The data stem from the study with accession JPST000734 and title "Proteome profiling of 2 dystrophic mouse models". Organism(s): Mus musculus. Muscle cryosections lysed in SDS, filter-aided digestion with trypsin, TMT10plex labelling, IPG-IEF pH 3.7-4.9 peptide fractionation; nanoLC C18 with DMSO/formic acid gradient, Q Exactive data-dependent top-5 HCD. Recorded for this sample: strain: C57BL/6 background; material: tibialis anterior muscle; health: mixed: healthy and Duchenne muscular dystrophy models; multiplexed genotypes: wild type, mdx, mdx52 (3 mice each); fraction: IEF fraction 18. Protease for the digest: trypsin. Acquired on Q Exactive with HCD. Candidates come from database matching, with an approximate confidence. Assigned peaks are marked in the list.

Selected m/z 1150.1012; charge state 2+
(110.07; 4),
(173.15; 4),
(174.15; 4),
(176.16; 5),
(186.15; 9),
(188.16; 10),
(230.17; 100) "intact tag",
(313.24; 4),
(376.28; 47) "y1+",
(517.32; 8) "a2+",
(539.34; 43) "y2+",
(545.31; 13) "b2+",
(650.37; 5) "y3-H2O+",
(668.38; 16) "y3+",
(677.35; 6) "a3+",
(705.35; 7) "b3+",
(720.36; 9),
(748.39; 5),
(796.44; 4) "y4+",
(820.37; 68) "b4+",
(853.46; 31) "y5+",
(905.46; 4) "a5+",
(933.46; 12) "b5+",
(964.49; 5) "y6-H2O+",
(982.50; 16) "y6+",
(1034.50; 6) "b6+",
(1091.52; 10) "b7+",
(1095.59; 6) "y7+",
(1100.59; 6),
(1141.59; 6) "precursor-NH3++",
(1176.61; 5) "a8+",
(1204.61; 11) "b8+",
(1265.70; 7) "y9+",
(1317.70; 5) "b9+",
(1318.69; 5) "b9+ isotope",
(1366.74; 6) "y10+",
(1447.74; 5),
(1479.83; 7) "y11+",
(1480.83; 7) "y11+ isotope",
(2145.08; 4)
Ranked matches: {"[TMT6plex]-SK[Succinyl]C[Carbamidomethyl]DITGLIEGQEYK[TMT6plex]": "90%"}
Modifications: a TMT 6/10/11-plex tag on the N-terminus, succinylation on K2, carbamidomethylation on C3 and a TMT 6/10/11-plex tag on K15
Molecular formula: C94[13C]8H165N21[15N]2O34S
Calculated mass: 2298.1819 Da
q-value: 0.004
Source protein: Titin (Ttn, A2ASS6)
Location: 17041-17055
Species: Mus musculus
Order not fixed by the main ion series: S1-K2